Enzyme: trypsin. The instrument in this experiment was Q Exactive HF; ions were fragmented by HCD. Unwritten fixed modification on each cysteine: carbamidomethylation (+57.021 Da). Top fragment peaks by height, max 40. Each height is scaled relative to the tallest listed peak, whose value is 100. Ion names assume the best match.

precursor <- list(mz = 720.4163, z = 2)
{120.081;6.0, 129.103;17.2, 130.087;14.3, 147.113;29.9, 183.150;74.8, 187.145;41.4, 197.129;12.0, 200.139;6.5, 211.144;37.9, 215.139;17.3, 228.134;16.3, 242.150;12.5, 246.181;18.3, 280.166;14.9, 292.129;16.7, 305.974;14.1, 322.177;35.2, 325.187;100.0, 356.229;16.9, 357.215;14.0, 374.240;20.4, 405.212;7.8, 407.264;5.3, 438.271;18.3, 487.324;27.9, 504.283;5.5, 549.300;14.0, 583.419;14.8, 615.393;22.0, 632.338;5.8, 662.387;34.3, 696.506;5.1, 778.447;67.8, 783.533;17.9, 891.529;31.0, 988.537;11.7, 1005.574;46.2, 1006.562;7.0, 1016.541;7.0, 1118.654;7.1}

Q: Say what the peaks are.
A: 147.113 = y1; 246.181 = y2; 374.240 = y3; 487.324 = y4; 778.447 = y6; 891.529 = y7; 1005.574 = y8; 1118.654 = y9; 322.177 = b3; 549.300 = b5; 662.387 = b6; 129.103 = y1-H2O; 130.087 = y1-NH3; 356.229 = y3-H2O; 357.215 = y3-NH3; 197.129 = a2; 183.150 = internal-LP-CO; 200.139 = internal-LN-CO; 211.144 = internal-LP; 228.134 = internal-LN; 242.150 = internal-QI; 292.129 = internal-YQ; 325.187 = internal-PLN; 405.212 = internal-LYQ; 438.271 = internal-LPLN; 504.283 = internal-LNLY

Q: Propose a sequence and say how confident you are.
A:
1. [Gln->pyro-Glu]-QLPLNLYQIQVK 0.99

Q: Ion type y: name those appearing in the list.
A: y1, y2, y3, y4, y6, y7, y8 and y9.

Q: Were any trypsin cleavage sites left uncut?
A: No.